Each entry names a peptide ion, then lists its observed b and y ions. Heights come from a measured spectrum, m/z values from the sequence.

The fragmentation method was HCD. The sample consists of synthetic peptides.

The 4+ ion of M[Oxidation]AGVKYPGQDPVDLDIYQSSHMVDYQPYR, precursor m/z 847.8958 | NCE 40
175.119 36 y(1)
219.080 55 b(2)
276.101 25 b(3)
338.182 5 y(2)
375.170 21 b(4)
435.235 48 y(3)
503.265 11 b(5)
532.247 3 b(10)(2+)
563.294 12 y(4)
604.779 4 y(9)(2+)
666.328 25 b(6)
726.357 100 y(5)
820.402 8 b(8)
837.372 9 y(13)(2+)
841.384 31 y(6)
940.452 36 y(7)
1063.488 12 b(10)
1071.493 34 y(8)
1208.552 20 y(9)
1295.584 18 y(10)
1382.616 34 y(11)
1510.674 16 y(12)
1673.738 15 y(13)

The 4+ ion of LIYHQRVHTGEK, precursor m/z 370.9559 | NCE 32
147.113 41 y(1)
217.616 2 y(4)(2+)
227.175 7 b(2)
276.155 7 y(2)
276.156 7 y(7)(3+)
286.145 2 y(5)(2+)
333.177 27 y(3)
364.528 72 y(9)(3+)
413.730 10 y(7)(2+)
418.883 34 y(10)(3+)
434.225 32 y(4)
456.577 7 y(11)(3+)
477.759 66 y(8)(2+)
546.289 100 y(9)(2+)
571.283 10 y(5)
627.821 42 y(10)(2+)
670.352 6 y(6)
684.363 8 y(11)(2+)
811.457 1 b(6)
954.512 13 y(8)

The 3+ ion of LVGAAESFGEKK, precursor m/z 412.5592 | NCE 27
147.113 25 y(1)
213.160 20 b(2)
275.208 11 y(2)
448.230 26 y(8)(2+)
461.272 14 y(4)
483.748 13 y(9)(2+)
512.259 100 y(10)(2+)
561.793 34 y(11)(2+)
608.340 11 y(5)
695.372 34 y(6)
824.415 21 y(7)
895.452 21 y(8)

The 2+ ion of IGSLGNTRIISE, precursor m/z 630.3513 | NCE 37
148.060 18 y(1)
171.113 35 b(2)
235.092 31 y(2)
258.145 32 b(3)
348.177 1 y(3)
371.229 1 b(4)
400.225 3 b(8)(2+)
456.767 1 b(9)(2+)
513.309 1 b(10)(2+)
542.293 6 b(6)
617.362 7 y(5)
643.341 1 b(7)
718.409 14 y(6)
799.442 21 b(8)
832.452 19 y(7)
889.474 100 y(8)
912.526 14 b(9)
1002.558 20 y(9)
1025.610 5 b(10)
1089.590 20 y(10)
1146.611 54 y(11)

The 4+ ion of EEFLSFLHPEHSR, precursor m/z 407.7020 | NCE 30
175.119 4 y(1)
200.109 1 y(3)(2+)
254.793 1 y(6)(3+)
259.092 5 b(2)
262.151 4 y(2)
292.488 1 y(7)(3+)
313.156 19 y(5)(2+)
341.510 3 y(8)(3+)
370.521 6 y(9)(3+)
381.686 42 y(6)(2+)
399.210 11 y(3)
406.161 2 b(3)
438.228 19 y(7)(2+)
511.762 20 y(8)(2+)
528.253 5 y(4)
555.278 57 y(9)(2+)
611.820 9 y(10)(2+)
625.305 100 y(5)
762.364 12 y(6)
875.448 3 y(7)

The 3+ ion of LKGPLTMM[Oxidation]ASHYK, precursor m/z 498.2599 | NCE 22
147.113 2 y(1)
242.186 14 b(2)
267.637 1 y(4)(2+)
299.208 1 b(3)
303.156 1 y(5)(2+)
305.700 1 b(6)(2+)
310.176 4 y(2)
371.220 2 b(7)(2+)
376.673 4 y(6)(2+)
396.261 1 b(4)
442.194 6 y(7)(2+)
444.738 3 b(8)(2+)
447.235 2 y(3)
480.256 1 b(9)(2+)
492.717 5 y(8)(2+)
509.345 2 b(5)
534.267 4 y(4)
549.260 1 y(9)(2+)
592.302 3 b(11)(2+)
597.786 6 y(10)(2+)
605.304 9 y(5)
610.392 5 b(6)
626.297 100 y(11)(2+)
673.833 2 b(12)(2+)
690.344 14 y(12)(2+)
741.433 2 b(7)
752.340 9 y(6)
883.380 2 y(7)
984.428 2 y(8)
1097.512 1 y(9)

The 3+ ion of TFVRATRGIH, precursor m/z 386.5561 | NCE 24
156.077 40 y(1)
249.123 10 b(2)
327.688 1 y(6)(2+)
405.738 4 y(7)(2+)
416.743 5 b(7)(2+)
445.254 14 b(8)(2+)
455.272 100 y(8)(2+)
501.796 50 b(9)(2+)
528.807 70 y(9)(2+)
654.368 2 y(6)

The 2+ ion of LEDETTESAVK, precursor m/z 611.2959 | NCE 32
147.113 17 y(1)
243.134 50 b(2)
246.181 6 y(2)
317.218 5 y(3)
358.161 18 b(3)
404.250 12 y(4)
487.203 3 b(4)
533.293 9 y(5)
634.341 23 y(6)
735.388 32 y(7)
864.431 19 y(8)
979.458 100 y(9)
1108.500 25 y(10)

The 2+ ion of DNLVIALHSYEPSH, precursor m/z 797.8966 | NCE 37
156.077 45 y(1)
230.077 100 b(2)
243.109 11 y(2)
340.162 36 y(3)
343.161 60 b(3)
428.683 4 y(7)(2+)
442.230 17 b(4)
469.204 3 y(4)
482.267 1 b(9)(2+)
485.225 1 y(8)(2+)
520.743 1 y(9)(2+)
555.314 4 b(5)
577.285 1 y(10)(2+)
626.351 5 b(6)
626.820 1 y(11)(2+)
632.267 4 y(5)
719.299 10 y(6)
739.435 1 b(7)
856.358 9 y(7)
876.494 1 b(8)
963.526 1 b(9)
969.442 4 y(8)
1040.480 6 y(9)
1153.564 6 y(10)
1252.632 2 y(11)
1255.632 1 b(11)

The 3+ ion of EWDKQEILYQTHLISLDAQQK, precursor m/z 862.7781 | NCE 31
147.113 28 y(1)
275.171 39 y(2)
316.129 3 b(2)
403.230 12 y(3)
431.156 9 b(3)
474.267 74 y(4)
559.251 3 b(4)
576.822 14 y(10)(2+)
589.294 25 y(5)
627.346 10 y(11)(2+)
687.310 20 b(5)
691.375 7 y(12)(2+)
702.378 16 y(6)
772.907 27 y(13)(2+)
786.378 17 b(12)(2+)
789.410 83 y(7)
816.352 20 b(6)
829.449 25 y(14)(2+)
842.920 15 b(13)(2+)
885.991 15 y(15)(2+)
899.462 7 b(14)(2+)
902.494 100 y(8)
929.436 18 b(7)
942.978 7 b(15)(2+)
950.512 22 y(16)(2+)
999.520 8 b(16)(2+)
1014.542 16 y(17)(2+)
1015.578 80 y(9)
1042.520 13 b(8)
1057.034 6 b(17)(2+)
1078.589 4 y(18)(2+)
1092.552 4 b(18)(2+)
1136.103 7 y(19)(2+)
1152.637 23 y(10)
1205.584 11 b(9)
1253.685 15 y(11)
1381.743 7 y(12)

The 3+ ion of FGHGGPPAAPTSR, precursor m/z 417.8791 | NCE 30
175.119 32 y(1)
230.629 44 y(4)(2+)
277.130 18 b(6)(2+)
325.656 13 b(7)(2+)
361.174 5 b(8)(2+)
363.199 23 y(3)
456.199 9 b(5)
460.251 100 y(4)
531.289 18 y(5)
553.252 24 b(6)
602.326 17 y(6)
699.378 8 y(7)
721.342 36 b(8)